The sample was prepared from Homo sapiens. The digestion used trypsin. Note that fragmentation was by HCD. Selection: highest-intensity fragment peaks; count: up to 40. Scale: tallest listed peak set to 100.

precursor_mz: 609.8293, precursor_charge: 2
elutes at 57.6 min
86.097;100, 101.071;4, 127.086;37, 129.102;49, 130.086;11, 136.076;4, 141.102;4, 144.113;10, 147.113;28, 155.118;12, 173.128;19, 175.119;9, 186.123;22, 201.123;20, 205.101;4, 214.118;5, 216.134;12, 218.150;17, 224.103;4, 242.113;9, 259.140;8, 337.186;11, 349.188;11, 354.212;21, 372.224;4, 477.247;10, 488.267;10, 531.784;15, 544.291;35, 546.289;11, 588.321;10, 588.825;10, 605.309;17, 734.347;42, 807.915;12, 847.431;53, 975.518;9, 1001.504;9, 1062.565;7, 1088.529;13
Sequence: [+43.0058]-ISKLEQQMAK [99%]
Chemical formula: C51H91N15O17S
Explained intensity: 64%
Bond coverage: 9 of 9
Taxon: Homo sapiens
Residues whose order the peaks leave open: none
Assignments: 147.113 = y1; 218.150 = y2; 349.188 = y3; 477.247 = y4; 605.309 = y5; 734.347 = y6; 847.431 = y7; 975.518 = y8; 488.267 = y8++; 1062.565 = y9; 531.784 = y9++; 372.224 = b3; 1001.504 = b8; 130.086 = y1-NH3; 201.123 = y2-NH3; 354.212 = b3-H2O; 129.102 = a1; 216.134 = a2; 86.097 = immonium L/I; 101.071 = immonium Q